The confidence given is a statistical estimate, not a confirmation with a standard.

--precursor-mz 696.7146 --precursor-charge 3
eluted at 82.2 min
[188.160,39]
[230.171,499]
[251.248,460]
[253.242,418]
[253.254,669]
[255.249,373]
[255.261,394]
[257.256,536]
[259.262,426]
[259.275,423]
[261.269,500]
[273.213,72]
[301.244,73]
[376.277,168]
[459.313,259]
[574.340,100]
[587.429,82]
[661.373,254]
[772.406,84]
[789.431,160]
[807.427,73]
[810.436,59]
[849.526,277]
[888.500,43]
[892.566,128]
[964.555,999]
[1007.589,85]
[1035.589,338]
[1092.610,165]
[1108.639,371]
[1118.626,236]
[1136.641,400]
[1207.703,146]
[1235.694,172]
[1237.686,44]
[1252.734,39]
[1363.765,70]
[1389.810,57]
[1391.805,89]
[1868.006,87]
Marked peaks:
230.17,cleaved tag
376.28,y1
459.31,y2-CH4SO
574.34,y3-CH4SO
587.43,b1
661.37,y4-CH4SO
789.43,y5-CH4SO
849.53,b3
888.50,y6-CH4SO
964.56,b4
1007.59,a5
1035.59,b5
1108.64,a6
1118.63,b6-H2O
1136.64,b6
1363.77,b8
Sequence: [+229.1629]-K[+229.1629]FDDATVQSDM[+15.9949]K[+229.1629]
Certainty: firm
Modified residues: a TMT 6/10/11-plex tag on the N-terminus, a TMT 6/10/11-plex tag on K1, oxidation on M11 and a TMT 6/10/11-plex tag on K12; Formula: C82[13C]12H153N18[15N]3O29S; Backbone bonds with an ion: 7 of 11; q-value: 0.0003; Precursor neutral mass: 2087.122 Da; Order taken from the database: F2-D3, V7-Q8, S9-M11

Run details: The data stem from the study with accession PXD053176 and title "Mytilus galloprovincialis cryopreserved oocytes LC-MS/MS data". The biological material was derived from Mytilus galloprovincialis. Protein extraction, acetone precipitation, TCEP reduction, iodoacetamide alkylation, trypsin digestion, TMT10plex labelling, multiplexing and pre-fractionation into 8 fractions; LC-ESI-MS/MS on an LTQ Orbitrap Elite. Proteolysis was carried out with trypsin. Mass spectrometer used: LTQ Orbitrap Elite.